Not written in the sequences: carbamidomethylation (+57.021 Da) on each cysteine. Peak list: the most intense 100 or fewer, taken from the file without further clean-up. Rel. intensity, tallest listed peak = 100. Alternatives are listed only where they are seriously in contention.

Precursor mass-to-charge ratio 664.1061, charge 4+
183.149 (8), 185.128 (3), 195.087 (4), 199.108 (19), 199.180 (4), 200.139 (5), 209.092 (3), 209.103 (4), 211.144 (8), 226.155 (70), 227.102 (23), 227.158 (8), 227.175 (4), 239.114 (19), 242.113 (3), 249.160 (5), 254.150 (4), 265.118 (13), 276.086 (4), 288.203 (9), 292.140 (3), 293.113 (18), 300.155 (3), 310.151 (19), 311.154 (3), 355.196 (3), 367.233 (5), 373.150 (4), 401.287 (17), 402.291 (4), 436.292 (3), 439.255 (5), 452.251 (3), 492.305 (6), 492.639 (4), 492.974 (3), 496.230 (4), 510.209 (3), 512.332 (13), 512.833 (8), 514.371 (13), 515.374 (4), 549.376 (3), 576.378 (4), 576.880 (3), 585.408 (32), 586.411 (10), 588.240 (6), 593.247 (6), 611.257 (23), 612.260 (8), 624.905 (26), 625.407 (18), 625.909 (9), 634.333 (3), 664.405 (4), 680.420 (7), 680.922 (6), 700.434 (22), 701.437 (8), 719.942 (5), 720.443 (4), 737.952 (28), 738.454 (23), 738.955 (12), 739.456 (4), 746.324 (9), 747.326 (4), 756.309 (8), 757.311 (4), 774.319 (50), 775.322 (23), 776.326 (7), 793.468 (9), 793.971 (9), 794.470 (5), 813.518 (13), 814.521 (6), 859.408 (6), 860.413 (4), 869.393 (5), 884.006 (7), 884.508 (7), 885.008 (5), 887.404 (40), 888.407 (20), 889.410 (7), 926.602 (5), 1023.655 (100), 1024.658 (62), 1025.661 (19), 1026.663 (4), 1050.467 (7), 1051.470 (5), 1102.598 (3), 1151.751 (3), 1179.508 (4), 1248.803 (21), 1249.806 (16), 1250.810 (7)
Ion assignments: {"183.149": "internal PL-CO", "185.128": "internal AL", "199.108": "internal EP-CO", "199.180": "internal LL-CO", "209.092": "internal EP-H2O", "209.103": "internal HA", "211.144": "internal PL", "226.155": "internal PK", "227.102": "internal EP", "227.158": "internal PK isotope", "227.175": "internal LL", "239.114": "b2", "265.118": "internal YE-CO", "288.203": "y2", "292.140": "b3-H2O", "293.113": "internal YE", "300.155": "internal LDA", "310.151": "b3", "311.154": "b3 isotope", "355.196": "internal EPK", "373.150": "internal AWD", "401.287": "y3", "402.291": "y3 isotope", "436.292": "internal PKPL", "439.255": "internal PLLD", "452.251": "internal PEPK", "492.305": "y13+++", "492.639": "y13+++ isotope", "492.974": "y13+++ 2nd isotope", "496.230": "b4", "510.209": "internal HAWD", "512.332": "y9++", "512.833": "y9++ isotope", "514.371": "y4", "515.374": "y4 isotope", "549.376": "internal PKPLL", "576.378": "y10++", "576.880": "y10++ isotope", "585.408": "y5", "586.411": "y5 isotope", "593.247": "b5-H2O", "611.257": "b5", "612.260": "b5 isotope", "624.905": "y11++", "625.407": "y11++ isotope", "625.909": "y11++ 2nd isotope", "664.405": "internal PKPLLD", "680.420": "y12-H2O++", "680.922": "y12-H2O++ isotope", "700.434": "y6", "701.437": "y6 isotope", "737.952": "y13++", "738.454": "y13++ isotope", "738.955": "y13++ 2nd isotope", "739.456": "y13++ 3rd isotope", "746.324": "a6", "747.326": "a6 isotope", "756.309": "b6-H2O", "757.311": "b6-H2O isotope", "774.319": "b6", "775.322": "b6 isotope", "776.326": "b6 2nd isotope", "793.468": "y14-H2O++", "793.971": "y14-H2O++ isotope", "794.470": "y14-H2O++ 2nd isotope", "813.518": "y7", "814.521": "y7 isotope", "859.408": "a7", "860.413": "a7 isotope", "869.393": "b7-H2O", "884.006": "y15++", "884.508": "y15++ isotope", "885.008": "y15++ 2nd isotope", "887.404": "b7", "888.407": "b7 isotope", "889.410": "b7 2nd isotope", "926.602": "y8", "1023.655": "y9", "1024.658": "y9 isotope", "1025.661": "y9 2nd isotope", "1026.663": "y9 3rd isotope", "1050.467": "b8", "1051.470": "b8 isotope", "1151.751": "y10", "1179.508": "b9", "1248.803": "y11", "1249.806": "y11 isotope", "1250.810": "y11 2nd isotope"}
ID: THAWDYIYEPEPKPLLDALLIR 99%
Modified residues: none
Formula: C126H189N29O34
Theoretical neutral mass: 2652.3952 Da
Error: +0.0 ppm
Bonds covered: 18 of 21
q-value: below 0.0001
Taxon: Aliivibrio salmonicida
Order not fixed by the main ion series: T1-H2, P10-E11, I21-R22

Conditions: The sample was sourced from Aliivibrio salmonicida LFI1238. Sample conditions: strain: LFI1238; medium: minimal medium with 1% beta-chitin as sole carbon source; time: mid-exponential phase. Enzyme used for proteolysis: trypsin. Measured on Q Exactive (HCD).